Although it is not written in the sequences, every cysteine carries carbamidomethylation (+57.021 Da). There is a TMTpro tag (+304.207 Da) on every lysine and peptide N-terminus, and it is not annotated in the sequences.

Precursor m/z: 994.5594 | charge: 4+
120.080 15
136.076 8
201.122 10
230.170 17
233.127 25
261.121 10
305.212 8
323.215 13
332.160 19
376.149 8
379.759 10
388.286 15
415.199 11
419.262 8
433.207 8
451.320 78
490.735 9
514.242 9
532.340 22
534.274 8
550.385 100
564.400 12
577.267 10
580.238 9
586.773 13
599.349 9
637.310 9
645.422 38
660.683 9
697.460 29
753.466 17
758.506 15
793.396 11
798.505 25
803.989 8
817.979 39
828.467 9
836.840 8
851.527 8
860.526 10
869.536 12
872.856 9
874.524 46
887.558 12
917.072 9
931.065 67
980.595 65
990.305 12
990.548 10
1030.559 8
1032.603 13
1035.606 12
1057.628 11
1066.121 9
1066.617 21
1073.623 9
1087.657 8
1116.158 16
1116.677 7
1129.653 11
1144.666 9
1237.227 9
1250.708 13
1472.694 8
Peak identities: 451.320 is y1 +K; 550.385 is y2 +V; 697.460 is y3 +F; 798.505 is y4 +T; 869.536 is y5 +A; 1032.603 is y6 +Y; 1129.653 is y7 +P; 419.262 is b1 +N; 532.340 is b2 +I; 645.422 is b3 +I; 758.506 is b4 +L; 887.558 is b5 +E; 1073.623 is b7 +EG; 753.466 is b8 2+ +K; 817.979 is b9 2+ +E; 874.524 is b10 2+ +I; 931.065 is b11 2+ +L; 980.595 is b12 2+ +V; 1066.617 is b14 2+ +GD; 1116.158 is b15 2+ +V; 1144.666 is b16 2+ +G; 851.527 is y5-H2O; 1057.628 is b14-H2O 2+; 1250.708 is b18-NH3 2+; 990.305 is precursor-NH3 4+; 201.122 is int TV; 233.127 is int PY-CO; 261.121 is int PY; 332.160 is int PYA; 376.149 is int DPY; 433.207 is int PYAT; 120.080 is imm(F); 136.076 is imm(Y); 305.212 is cleaved tag; 990.548 is precursor-NH3 4+ isotope
Candidate sequences:
- NIILEEGKEILVGDVGQTVDDPYATFVK - firm
Modifications: only the fixed ones
Theoretical neutral mass: 3974.2074 Da
Bonds covered: 21 of 27
Source protein: Cofilin-1 (CFL1, P23528)
Residues: 46-73
Observed mass: 3974.208 Da
Residues whose order the peaks leave open: E6-G7, G13-D14, Q17-D21

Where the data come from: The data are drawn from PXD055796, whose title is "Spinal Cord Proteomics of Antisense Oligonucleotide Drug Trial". The biological source of the sample is Homo sapiens. Sample conditions: run type: fraction series; material: spinal cord tissue; extract: high-pH reversed-phase peptide fraction; fraction: 86. Protease used: trypsin. Spectra were acquired by HCD fragmentation; the instrument was Orbitrap Astral.